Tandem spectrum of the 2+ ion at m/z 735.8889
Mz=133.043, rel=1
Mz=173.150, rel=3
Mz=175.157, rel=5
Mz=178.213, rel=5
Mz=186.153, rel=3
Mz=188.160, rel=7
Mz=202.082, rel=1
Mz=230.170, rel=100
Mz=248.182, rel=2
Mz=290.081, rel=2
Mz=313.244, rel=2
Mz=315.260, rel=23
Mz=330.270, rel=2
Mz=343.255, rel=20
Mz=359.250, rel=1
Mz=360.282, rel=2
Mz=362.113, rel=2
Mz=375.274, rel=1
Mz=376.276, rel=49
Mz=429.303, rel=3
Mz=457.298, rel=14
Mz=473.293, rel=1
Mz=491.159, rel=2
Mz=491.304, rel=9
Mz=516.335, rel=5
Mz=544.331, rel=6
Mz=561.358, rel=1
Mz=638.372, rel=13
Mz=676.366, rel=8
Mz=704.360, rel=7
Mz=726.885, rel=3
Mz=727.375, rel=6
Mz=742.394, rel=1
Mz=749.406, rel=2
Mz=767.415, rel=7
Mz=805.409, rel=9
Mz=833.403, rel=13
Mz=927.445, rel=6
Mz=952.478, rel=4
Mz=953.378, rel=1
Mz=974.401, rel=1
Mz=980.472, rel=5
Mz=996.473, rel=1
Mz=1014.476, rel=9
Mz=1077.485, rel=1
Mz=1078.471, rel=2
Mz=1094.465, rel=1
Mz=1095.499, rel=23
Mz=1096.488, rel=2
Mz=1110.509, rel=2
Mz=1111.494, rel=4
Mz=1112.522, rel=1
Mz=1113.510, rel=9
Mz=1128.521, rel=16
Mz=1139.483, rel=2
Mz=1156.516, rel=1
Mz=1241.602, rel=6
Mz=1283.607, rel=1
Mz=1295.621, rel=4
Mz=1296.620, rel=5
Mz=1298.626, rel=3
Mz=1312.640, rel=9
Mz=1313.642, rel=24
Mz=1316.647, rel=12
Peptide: [TMT6plex]-INSC[Carbamidomethyl]EFDK[TMT6plex]
Conf.: 99%
Not ruled out: none close
Error: +2.9 ppm
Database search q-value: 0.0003
Source protein: Serotransferrin (TF, A0ABI7XZV6)
Observed mass: 1469.763 Da
Residues whose order the peaks leave open: none
Peak annotations: 133.043 (Imm-C(cam)), 202.082 (int NS), 230.170 (tag ion), 290.081 (int C[Carbamidomethyl]E), 315.260 (a1), 343.255 (b1), 359.250 (y1-NH3), 362.113 (int NSC[Carbamidomethyl]), 376.276 (y1), 429.303 (a2), 457.298 (b2), 473.293 (y2-H2O), 491.159 (int NSC[Carbamidomethyl]E), 491.304 (y2), 516.335 (a3), 544.331 (b3), 638.372 (y3), 676.366 (a4), 704.360 (b4), 726.885 (precursor-H2O^2), 727.375 (precursor-NH3^2), 749.406 (y4-H2O), 767.415 (y4), 805.409 (a5), 833.403 (b5), 927.445 (y5), 952.478 (a6), 980.472 (b6), 996.473 (y6-H2O), 1014.476 (y6), 1077.485 (b7-H2O), 1078.471 (b7-NH3), 1095.499 (b7), 1110.509 (y7-H2O), 1111.494 (y7-NH3), 1128.521 (y7)

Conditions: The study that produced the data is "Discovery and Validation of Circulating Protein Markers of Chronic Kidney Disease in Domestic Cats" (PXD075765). The specimen is from Felis catus. The study sought serum protein biomarkers for early detection of chronic kidney disease in domestic cats. Serum from cats with chronic kidney disease and healthy control cats was profiled by shotgun proteomics in two independent cohorts. Automated serum protein digestion on a liquid handler; nano RP-LC (C18, 50 cm, 180 min) on Orbitrap Fusion Lumos, positive DDA with HCD; cohort 2 used Vanquish Neo and FAIMS Pro (CV -45/-60/-75 V). The sample was digested using trypsin. The data come from Orbitrap Fusion Lumos.